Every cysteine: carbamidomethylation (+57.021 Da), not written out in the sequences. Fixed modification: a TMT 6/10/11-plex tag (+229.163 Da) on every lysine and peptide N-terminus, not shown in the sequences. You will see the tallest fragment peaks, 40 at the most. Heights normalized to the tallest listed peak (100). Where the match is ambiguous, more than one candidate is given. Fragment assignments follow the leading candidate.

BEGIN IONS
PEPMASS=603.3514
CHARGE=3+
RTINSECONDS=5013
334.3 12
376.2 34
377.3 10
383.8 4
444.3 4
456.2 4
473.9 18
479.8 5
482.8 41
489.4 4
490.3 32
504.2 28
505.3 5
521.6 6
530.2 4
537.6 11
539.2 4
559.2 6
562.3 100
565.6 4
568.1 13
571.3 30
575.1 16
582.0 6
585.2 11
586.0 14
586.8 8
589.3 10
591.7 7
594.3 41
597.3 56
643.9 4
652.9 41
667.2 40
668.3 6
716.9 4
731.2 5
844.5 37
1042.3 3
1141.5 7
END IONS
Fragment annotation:
* 334.3 = y3(2+)
* 376.2 = y1
* 377.3 = y1 13C
* 383.8 = y4(2+)
* 473.9 = y6-18(2+)
* 482.8 = y6(2+)
* 504.2 = y2
* 505.3 = y2 13C
* 521.6 = b7(2+)
* 530.2 = y7-18(2+)
* 539.2 = y7(2+)
* 562.3 = b8-18(2+)
* 571.3 = b8(2+)
* 643.9 = b9-18(2+)
* 652.9 = b9(2+)
* 667.2 = y3
* 668.3 = y3 13C
* 716.9 = b10(2+)
* 731.2 = b4
* 844.5 = b5
* 1042.3 = b7
* 1141.5 = b8
Assignment: ICIDIPTVYQK [0.99]
Mods: only the fixed ones
Chemical formula: C77[13C]8H140N16[15N]2O22S
Monoisotopic mass: 1807.0319 Da
Precursor error: +0.2 ppm
Explained intensity: 64%
Bond coverage: 6 of 10
Protein match: Leucine-rich repeat neuronal protein 3 (Lrrn3, Q8CBC6)
Position in protein: 591-601
Taxon: Mus musculus
Neutral mass: 1807.032 Da

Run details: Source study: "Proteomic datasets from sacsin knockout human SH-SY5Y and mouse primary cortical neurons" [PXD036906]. Sample from Mus musculus. The proteins underwent trypsin digestion. Which fragmentation method? CID. Expect fragment mass errors of up to 0.5 m/z.